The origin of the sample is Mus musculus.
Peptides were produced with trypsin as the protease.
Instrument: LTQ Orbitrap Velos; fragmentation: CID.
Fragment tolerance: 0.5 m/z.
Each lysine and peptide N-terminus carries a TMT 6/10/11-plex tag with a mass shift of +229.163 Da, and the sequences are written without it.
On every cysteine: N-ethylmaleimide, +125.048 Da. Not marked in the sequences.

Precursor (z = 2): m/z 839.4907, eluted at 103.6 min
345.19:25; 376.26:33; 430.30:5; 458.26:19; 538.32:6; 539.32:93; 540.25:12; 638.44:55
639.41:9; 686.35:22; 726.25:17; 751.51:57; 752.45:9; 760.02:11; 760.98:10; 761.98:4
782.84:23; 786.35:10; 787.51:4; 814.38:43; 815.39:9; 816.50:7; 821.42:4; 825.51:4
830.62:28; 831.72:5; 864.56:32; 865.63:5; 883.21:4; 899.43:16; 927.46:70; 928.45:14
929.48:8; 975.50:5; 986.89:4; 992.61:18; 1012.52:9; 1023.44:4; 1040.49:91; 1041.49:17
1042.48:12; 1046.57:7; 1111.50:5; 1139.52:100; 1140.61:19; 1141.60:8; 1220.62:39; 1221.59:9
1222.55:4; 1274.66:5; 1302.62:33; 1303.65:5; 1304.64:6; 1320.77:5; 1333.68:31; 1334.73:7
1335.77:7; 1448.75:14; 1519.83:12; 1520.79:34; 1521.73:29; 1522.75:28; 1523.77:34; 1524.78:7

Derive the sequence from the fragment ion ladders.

For the precursor at m/z 839.4907 in charge state 2+, the neutral mass is 1676.967 Da.

The y ladder begins at 19.018 (water plus a proton) and is read from the C-terminus:
y1 376.26: +357.24 = K(+229.16)
y2 539.32: +163.06 = Y
y3 638.44: +99.12 = V
y4 751.51: +113.07 = L/I
y5 864.56: +113.05 = L/I
y6 992.61: +128.05 = Q
y7 1220.62: +228.01 = C(+125.05)
y8 1333.68: +113.06 = L/I
Remainder from the last y ion to MH+: 344.29 = D with the terminal +229.16

With a proton (1.007) as the starting point, the b ladder from the N-terminus reads:
b1 345.19: +344.18 = D with the terminal +229.16
b2 458.26: +113.07 = L/I
b3 686.35: +228.09 = C(+125.05)
b4 814.38: +128.03 = Q
b5 927.46: +113.08 = L/I
b6 1040.49: +113.03 = L/I
b7 1139.52: +99.03 = V
b8 1302.62: +163.10 = Y
From the final b ion to the whole peptide (MH+ minus water): 357.34 = K(+229.16)

The assignment is DLCQLLVYK, and calculation gives its mass as 1676.958 Da. The steps do not tell L from I, so the letters chosen there are not shown by the ladders.

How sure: 99%
Peak annotations:
376.26	y1
539.32	y2
638.44	y3
751.51	y4
864.56	y5
992.61	y6
1220.62	y7
1333.68	y8
345.19	b1
458.26	b2
686.35	b3
814.38	b4
927.46	b5
1040.49	b6
1139.52	b7
1302.62	b8
975.50	y6-NH3
1023.44	b6-NH3
430.30	a2
786.35	a4
899.43	a5
1012.52	a6
1274.66	a8
830.62	parent-H2O 2+
540.25	y2 isotope
639.41	y3 isotope
752.45	y4 isotope
815.39	b4 isotope
865.63	y5 isotope
928.45	b5 isotope
1041.49	b6 isotope
1140.61	b7 isotope
1221.59	y7 isotope
1303.65	b8 isotope
1334.73	y8 isotope